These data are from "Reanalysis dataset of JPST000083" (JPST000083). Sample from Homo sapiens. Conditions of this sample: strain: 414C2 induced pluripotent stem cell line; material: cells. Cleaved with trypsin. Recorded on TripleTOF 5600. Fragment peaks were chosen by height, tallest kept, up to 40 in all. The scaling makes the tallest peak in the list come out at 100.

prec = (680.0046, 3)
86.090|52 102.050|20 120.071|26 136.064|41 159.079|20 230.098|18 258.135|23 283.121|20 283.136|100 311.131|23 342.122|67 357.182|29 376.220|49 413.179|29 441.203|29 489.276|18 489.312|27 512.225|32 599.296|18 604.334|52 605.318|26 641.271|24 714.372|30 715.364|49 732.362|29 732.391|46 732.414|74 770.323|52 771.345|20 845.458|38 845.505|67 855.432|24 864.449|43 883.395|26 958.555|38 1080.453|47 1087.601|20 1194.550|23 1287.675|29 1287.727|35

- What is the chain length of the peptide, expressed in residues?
  The peptide is 17 residues long.

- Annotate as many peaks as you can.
  y3 at 376.220, y4 at 489.312, y5 at 604.334, y6 at 732.391, y7 at 845.458, y8 at 958.555, y9 at 1087.601, y11 at 1287.675, y15++ at 864.449, b9 at 1080.453, y6-H2O at 714.372, y6-NH3 at 715.364, y15-H2O++ at 855.432

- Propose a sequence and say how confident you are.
  FYPEDVAEELIQDITQK (prob. 99%)

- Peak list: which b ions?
  b9.

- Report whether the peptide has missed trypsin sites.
  Missed sites: 0.

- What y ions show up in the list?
  y3, y4, y5, y6, y7, y8, y9, y11 and y15.